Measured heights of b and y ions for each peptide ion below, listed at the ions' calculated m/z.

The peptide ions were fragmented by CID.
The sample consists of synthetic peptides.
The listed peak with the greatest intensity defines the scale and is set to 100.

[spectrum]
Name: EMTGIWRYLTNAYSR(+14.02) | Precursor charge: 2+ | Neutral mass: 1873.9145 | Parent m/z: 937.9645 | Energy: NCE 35
ProductMz | I | label
419.159 | 1 | b4
439.230 | 3 | y3
510.267 | 4 | y4
532.244 | 2 | b5
575.789 | 1 | b9²⁺
579.307 | 1 | y9²⁺
624.310 | 7 | y5
626.313 | 1 | b10²⁺
672.346 | 3 | y10²⁺
683.335 | 3 | b11²⁺
718.323 | 6 | b6
718.853 | 1 | b12²⁺
725.358 | 16 | y6
728.888 | 2 | y11²⁺
757.399 | 9 | y12²⁺
800.385 | 2 | b13²⁺
807.923 | 8 | y13²⁺
838.442 | 16 | y7
873.443 | 100 | y14²⁺
874.424 | 15 | b7
1001.505 | 37 | y8
1037.487 | 5 | b8
1150.571 | 11 | b9
1251.619 | 6 | b10
1365.662 | 8 | b11
1436.699 | 13 | b12
1599.762 | 10 | b13
1686.794 | 19 | b14

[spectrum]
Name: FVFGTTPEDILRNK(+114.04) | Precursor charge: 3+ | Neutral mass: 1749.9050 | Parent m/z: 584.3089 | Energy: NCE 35
ProductMz | I | label
247.144 | 8 | b2
394.213 | 1 | b3
549.799 | 1 | y8²⁺
600.323 | 2 | y9²⁺
644.384 | 1 | y4
650.846 | 2 | y10²⁺
679.357 | 6 | y11²⁺
752.891 | 100 | y12²⁺
802.426 | 1 | y13²⁺

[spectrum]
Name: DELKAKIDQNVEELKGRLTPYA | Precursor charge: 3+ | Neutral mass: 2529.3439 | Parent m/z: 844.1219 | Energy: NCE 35
ProductMz | I | label
245.077 | 3 | b2
253.118 | 2 | y2
350.171 | 21 | y3
358.161 | 5 | b3
451.219 | 5 | y4
453.264 | 4 | y8²⁺
457.253 | 2 | b8²⁺
486.256 | 3 | b4
509.806 | 4 | y9²⁺
521.282 | 2 | b9²⁺
557.293 | 13 | b5
574.327 | 4 | y10²⁺
578.304 | 1 | b10²⁺
627.838 | 4 | b11²⁺
638.848 | 2 | y11²⁺
685.388 | 6 | b6
688.383 | 9 | y12²⁺
692.359 | 4 | b12²⁺
720.404 | 4 | y6
745.404 | 8 | y13²⁺
756.881 | 7 | b13²⁺
777.425 | 49 | y7
798.472 | 10 | b7
809.433 | 22 | y14²⁺
813.423 | 11 | b14²⁺
866.947 | 7 | y15²⁺
877.470 | 10 | b15²⁺
905.520 | 27 | y8
913.499 | 18 | b8
923.489 | 33 | y16²⁺
984.031 | 4 | b17²⁺
987.536 | 43 | y17²⁺
1018.604 | 14 | y9
1023.055 | 75 | y18²⁺
1040.573 | 16 | b18²⁺
1041.557 | 9 | b9
1087.102 | 19 | y19²⁺
1091.097 | 100 | b19²⁺
1139.624 | 2 | b20²⁺
1143.644 | 4 | y20²⁺
1147.647 | 12 | y10
1155.600 | 3 | b10
1221.155 | 1 | b21²⁺
1254.669 | 3 | b11
1276.690 | 12 | y11
1375.758 | 2 | y12
1383.711 | 4 | b12
1512.754 | 2 | b13
1625.838 | 1 | b14

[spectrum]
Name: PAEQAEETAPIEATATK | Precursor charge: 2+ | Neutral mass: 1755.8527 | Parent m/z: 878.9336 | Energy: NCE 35
ProductMz | I | label
298.140 | 10 | b3
319.198 | 3 | y3
420.245 | 6 | y4
426.198 | 17 | b4
491.282 | 9 | y5
497.235 | 13 | b5
566.298 | 3 | y11²⁺
620.325 | 10 | y6
626.278 | 17 | b6
666.338 | 2 | y13²⁺
730.367 | 2 | y14²⁺
733.409 | 3 | y7
755.321 | 23 | b7
794.889 | 2 | y15²⁺
830.462 | 100 | y8
856.368 | 17 | b8
901.499 | 50 | y9
927.405 | 22 | b9
1002.547 | 49 | y10
1131.589 | 36 | y11
1137.542 | 3 | b11
1260.632 | 34 | y12
1266.585 | 3 | b12
1331.669 | 23 | y13
1337.622 | 3 | b13
1438.670 | 2 | b14
1459.728 | 5 | y14
1509.707 | 1 | b15
1588.770 | 1 | y15

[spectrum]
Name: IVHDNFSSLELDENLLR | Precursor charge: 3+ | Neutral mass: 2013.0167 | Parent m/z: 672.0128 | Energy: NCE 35
ProductMz | I | label
288.203 | 29 | y2
401.287 | 14 | y3
436.745 | 14 | y7²⁺
501.267 | 7 | y8²⁺
507.256 | 14 | b9²⁺
515.330 | 29 | y4
557.809 | 21 | y9²⁺
571.777 | 86 | b10²⁺
601.325 | 7 | y10²⁺
628.320 | 93 | b11²⁺
644.373 | 50 | y5
685.833 | 29 | b12²⁺
750.354 | 29 | b13²⁺
759.400 | 100 | y6
807.376 | 7 | b14²⁺
863.918 | 93 | b15²⁺
872.484 | 57 | y7
900.421 | 14 | b8
901.439 | 7 | y15²⁺
920.460 | 93 | b16²⁺
1001.526 | 29 | y8
1013.505 | 14 | b9
1142.548 | 29 | b10

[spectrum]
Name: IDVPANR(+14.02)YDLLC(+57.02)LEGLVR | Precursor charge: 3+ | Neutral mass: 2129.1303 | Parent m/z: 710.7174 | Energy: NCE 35
ProductMz | I | label
229.118 | 3 | b2
274.187 | 4 | y2
328.187 | 6 | b3
387.271 | 3 | y3
423.729 | 5 | y7²⁺
444.293 | 16 | y4
480.271 | 4 | y8²⁺
529.767 | 4 | b9²⁺
536.813 | 4 | y9²⁺
573.336 | 20 | y5
586.309 | 9 | b10²⁺
594.326 | 1 | y10²⁺
642.851 | 17 | b11²⁺
686.420 | 18 | y6
722.866 | 6 | b12²⁺
760.916 | 2 | y12²⁺
779.408 | 12 | b13²⁺
780.436 | 1 | b7
817.938 | 3 | y13²⁺
843.930 | 17 | b14²⁺
846.450 | 29 | y7
853.456 | 4 | y14²⁺
872.440 | 3 | b15²⁺
901.983 | 100 | y15²⁺
928.982 | 8 | b16²⁺
943.500 | 6 | b8
951.517 | 24 | y16²⁺
959.534 | 5 | y8
978.517 | 10 | b17²⁺
1009.030 | 10 | y17²⁺
1058.526 | 3 | b9
1072.618 | 2 | y9
1171.611 | 4 | b10
1284.695 | 4 | b11